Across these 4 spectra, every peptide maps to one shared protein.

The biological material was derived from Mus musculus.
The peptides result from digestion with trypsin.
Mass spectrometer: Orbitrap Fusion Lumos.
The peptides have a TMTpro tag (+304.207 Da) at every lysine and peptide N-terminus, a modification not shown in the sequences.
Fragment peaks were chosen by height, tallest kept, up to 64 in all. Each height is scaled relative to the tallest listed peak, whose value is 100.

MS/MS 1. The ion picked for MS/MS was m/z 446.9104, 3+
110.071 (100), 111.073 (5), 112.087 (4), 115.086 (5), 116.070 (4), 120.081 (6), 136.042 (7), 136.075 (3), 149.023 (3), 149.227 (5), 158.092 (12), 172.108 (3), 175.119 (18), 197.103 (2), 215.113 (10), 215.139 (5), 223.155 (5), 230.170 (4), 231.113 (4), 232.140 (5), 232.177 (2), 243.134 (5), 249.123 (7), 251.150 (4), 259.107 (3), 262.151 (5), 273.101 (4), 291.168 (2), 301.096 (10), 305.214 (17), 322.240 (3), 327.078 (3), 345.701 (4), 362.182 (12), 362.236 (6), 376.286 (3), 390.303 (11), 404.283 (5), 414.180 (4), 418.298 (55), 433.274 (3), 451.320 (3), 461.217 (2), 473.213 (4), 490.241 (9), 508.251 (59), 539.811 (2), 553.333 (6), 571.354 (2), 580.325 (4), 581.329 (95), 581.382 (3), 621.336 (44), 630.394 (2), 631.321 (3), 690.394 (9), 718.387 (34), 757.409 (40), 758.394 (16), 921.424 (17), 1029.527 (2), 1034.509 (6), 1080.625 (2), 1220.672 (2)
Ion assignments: {"y1": 175.12, "y2": 232.14, "y4": 508.25, "y5": 621.34, "y6": 758.39, "y7": 921.42, "y7^2+": 461.22, "b1": 418.30, "b2": 581.33, "b3": 718.39, "y1-NH3": 158.09, "y2-NH3": 215.11, "y3-NH3": 362.18, "y4-H2O": 490.24, "a1": 390.30, "a2": 553.33, "a3": 690.39, "LE-CO internal": 215.14, "HL-CO internal": 223.16, "LE internal": 243.13, "HL internal": 251.15, "M(+31.99)H-CO internal": 273.10, "M(+31.99)H internal": 301.10, "M(+31.99)HL internal": 414.18, "Imm-H": 110.07, "Imm-R-NH3": 112.09, "Imm-F": 120.08, "intact tag": 305.21, "Imm-H isotope": 111.07}
Proposed peptides:
1. LM(+31.99)HLEFGR, 90%

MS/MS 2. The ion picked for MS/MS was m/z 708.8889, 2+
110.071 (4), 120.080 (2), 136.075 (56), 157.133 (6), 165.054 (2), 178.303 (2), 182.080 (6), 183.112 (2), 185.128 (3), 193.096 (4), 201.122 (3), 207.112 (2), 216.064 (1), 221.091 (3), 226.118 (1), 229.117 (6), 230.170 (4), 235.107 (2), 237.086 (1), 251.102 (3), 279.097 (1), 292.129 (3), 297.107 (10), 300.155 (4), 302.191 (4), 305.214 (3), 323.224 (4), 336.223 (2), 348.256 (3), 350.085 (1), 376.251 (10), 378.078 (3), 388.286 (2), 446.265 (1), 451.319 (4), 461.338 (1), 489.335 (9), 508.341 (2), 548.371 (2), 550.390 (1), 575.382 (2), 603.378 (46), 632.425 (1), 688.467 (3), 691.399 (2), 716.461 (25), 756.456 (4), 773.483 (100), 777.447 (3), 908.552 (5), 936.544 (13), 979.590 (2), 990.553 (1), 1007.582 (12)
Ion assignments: {"y1": 182.08, "y2": 297.11, "b1": 376.25, "b2": 489.34, "b3": 603.38, "b4": 716.46, "b5": 773.48, "b6": 936.54, "b7": 1007.58, "y2-H2O": 279.10, "b5-NH3": 756.46, "b7-NH3": 990.55, "a1": 348.26, "a2": 461.34, "a3": 575.38, "a4": 688.47, "a6": 908.55, "a7": 979.59, "AL-CO internal": 157.13, "AL internal": 185.13, "GY-CO internal": 193.10, "LD-CO internal": 201.12, "YA-CO internal": 207.11, "GY internal": 221.09, "LD internal": 229.12, "YA internal": 235.11, "GYA internal": 292.13, "ALD internal": 300.16, "Imm-Y": 136.08, "intact tag": 305.21}
Proposed peptides:
1. ALNLGYALDY, 99%

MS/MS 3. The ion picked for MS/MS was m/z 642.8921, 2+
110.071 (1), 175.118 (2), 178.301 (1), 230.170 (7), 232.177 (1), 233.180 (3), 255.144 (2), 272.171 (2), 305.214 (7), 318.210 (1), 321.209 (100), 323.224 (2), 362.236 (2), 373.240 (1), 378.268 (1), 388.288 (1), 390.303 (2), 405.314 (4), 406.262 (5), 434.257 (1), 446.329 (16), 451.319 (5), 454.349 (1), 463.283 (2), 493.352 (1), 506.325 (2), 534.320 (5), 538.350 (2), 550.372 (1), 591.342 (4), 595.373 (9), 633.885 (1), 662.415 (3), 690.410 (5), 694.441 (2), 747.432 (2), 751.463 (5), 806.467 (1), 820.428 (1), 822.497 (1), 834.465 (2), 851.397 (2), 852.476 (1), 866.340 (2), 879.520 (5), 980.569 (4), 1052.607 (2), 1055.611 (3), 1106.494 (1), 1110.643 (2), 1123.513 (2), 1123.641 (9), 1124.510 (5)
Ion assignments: {"y1": 451.32, "y2": 538.35, "y3": 595.37, "y4": 694.44, "y5": 751.46, "y6": 822.50, "y7": 879.52, "b1": 406.26, "b2": 463.28, "b3": 534.32, "b4": 591.34, "b5": 690.41, "b6": 747.43, "b7": 834.47, "a1": 378.27, "a3": 506.33, "a5": 662.42, "a7": 806.47, "precursor-H2O^2+": 633.89, "intact tag": 305.21}
Proposed peptides:
1. TGAGVGSK, 99%

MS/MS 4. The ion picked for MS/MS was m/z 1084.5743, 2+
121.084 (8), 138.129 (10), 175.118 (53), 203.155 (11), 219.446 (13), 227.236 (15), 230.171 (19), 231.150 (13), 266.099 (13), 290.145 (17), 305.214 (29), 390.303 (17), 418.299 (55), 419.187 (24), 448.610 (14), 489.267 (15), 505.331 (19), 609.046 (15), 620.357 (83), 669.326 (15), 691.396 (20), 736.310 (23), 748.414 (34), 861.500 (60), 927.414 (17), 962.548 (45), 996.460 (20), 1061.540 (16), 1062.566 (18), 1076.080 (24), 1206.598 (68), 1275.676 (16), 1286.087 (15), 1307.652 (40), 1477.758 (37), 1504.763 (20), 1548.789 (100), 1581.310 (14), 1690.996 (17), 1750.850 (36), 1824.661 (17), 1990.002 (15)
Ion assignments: {"y1": 175.12, "y2": 290.15, "y3": 419.19, "y6": 736.31, "y8": 996.46, "y10": 1206.60, "y11": 1307.65, "y13": 1477.76, "y14": 1548.79, "y16": 1750.85, "b1": 418.30, "b2": 505.33, "b3": 620.36, "b4": 691.40, "b5": 748.41, "b6": 861.50, "b7": 962.55, "a1": 390.30, "intact tag": 305.21}
Proposed peptides:
1. LSDAGITPLFLTSQ(+0.98)EDR, 95%

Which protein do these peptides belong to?
Collagen alpha-3(VI) chain (Col6a3, E9PWQ3).